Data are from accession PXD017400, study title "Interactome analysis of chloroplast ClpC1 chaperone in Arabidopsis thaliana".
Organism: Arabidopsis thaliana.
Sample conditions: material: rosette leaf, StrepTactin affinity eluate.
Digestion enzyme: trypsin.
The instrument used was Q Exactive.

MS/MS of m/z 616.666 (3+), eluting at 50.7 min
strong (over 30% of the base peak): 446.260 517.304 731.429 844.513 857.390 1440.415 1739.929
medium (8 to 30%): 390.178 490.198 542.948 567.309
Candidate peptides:
1) DSINVEQAFLTIAGEIK: 0.90
Modified residues: none | Elemental formula: C82H134N20O28 | Explained intensity: 41% | Backbone bonds with an ion: 3 of 16 | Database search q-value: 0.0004 | Protein: Ras-related protein RABD1 (RABD1, Q9ZRE2)
Annotated peaks: 446.26 [y4] | 731.43 [y7] | 844.51 [y8]